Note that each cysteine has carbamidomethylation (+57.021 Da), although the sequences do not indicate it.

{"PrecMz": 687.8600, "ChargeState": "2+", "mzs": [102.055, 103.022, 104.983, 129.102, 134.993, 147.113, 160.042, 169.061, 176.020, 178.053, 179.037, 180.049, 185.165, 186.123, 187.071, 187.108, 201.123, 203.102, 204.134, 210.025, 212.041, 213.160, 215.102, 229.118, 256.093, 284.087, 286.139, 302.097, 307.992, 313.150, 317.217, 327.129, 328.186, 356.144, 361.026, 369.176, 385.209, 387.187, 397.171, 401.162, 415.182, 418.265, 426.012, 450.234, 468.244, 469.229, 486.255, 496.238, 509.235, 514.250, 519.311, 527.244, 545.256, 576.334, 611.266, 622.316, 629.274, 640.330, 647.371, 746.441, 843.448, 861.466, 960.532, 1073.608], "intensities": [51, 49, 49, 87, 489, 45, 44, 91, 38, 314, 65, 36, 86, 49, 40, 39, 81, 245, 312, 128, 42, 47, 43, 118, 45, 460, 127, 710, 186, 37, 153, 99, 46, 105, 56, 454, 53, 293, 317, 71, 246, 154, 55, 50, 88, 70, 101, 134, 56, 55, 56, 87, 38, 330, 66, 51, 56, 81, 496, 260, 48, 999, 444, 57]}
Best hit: EGDLVDVAGTTIGK
Match confidence: very strong, 99%
Modified residues: none
Mass error: +1.2 ppm
Share of listed intensity explained: 71%
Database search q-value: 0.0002
Measured neutral mass: 1373.705 Da
Stretches of unproven order: E1-G2
Ions assigned:
861.466 → y9
302.097 → b3
647.371 → y7
284.087 → b3-H2O
960.532 → y10
576.334 → y6
397.171 → b4-H2O
204.134 → y2
387.187 → a4
746.441 → y8
415.182 → b4
203.102 → internal TT
418.265 → y4
317.217 → y3
496.238 → b5-H2O
286.139 → internal GDL
229.118 → internal DL
486.255 → a5
169.061 → b2-H2O
129.102 → y1-H2O
185.165 → internal LV-CO
201.123 → internal DL-CO
611.266 → b6-H2O
1073.608 → y11
629.274 → b6
519.311 → y5
514.250 → b5
385.209 → internal GDLV
102.055 → a1
186.123 → y2-H2O
843.448 → y9-H2O
213.160 → internal LV
328.186 → internal DLV
147.113 → y1
215.102 → internal VD
187.071 → b2
187.108 → y2-NH3

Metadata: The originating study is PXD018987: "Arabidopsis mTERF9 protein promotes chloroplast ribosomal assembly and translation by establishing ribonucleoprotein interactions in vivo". Source species: Arabidopsis thaliana. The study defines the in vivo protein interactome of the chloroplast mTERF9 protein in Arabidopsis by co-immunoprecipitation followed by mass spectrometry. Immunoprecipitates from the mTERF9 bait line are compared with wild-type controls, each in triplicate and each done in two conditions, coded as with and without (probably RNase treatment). Proteolysis: trypsin. Run on Q Exactive.